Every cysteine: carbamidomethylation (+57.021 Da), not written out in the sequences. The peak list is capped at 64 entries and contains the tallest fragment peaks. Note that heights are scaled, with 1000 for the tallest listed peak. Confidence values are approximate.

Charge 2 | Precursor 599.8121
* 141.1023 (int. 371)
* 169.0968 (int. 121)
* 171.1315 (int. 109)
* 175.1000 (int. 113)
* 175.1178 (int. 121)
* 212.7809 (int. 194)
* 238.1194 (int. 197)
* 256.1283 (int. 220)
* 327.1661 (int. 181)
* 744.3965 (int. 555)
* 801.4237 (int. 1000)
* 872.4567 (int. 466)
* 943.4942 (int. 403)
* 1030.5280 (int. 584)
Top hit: APSAAGPTTVGNR
Chance of being right: 99%
Runners-up: none
Mods: none; Calculated mass: 1197.6102 Da; Precursor error: -0.5 ppm; Cleavages seen: 6 of 12; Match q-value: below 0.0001; Order taken from the database: A1-P2, P7-N12
Matched peaks:
- a2, 141.1023
- b2, 169.0968
- y1, 175.1178
- b3-H2O, 238.1194
- b3, 256.1283
- b4, 327.1661
- y7, 744.3965
- y8, 801.4237
- y9, 872.4567
- y10, 943.4942
- y11, 1030.5280

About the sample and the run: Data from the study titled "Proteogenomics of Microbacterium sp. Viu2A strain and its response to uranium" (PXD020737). Material from Microbacterium sp. was analysed. Sample conditions: strain: Viu2A. The protease used was trypsin. The instrument was Q Exactive HF.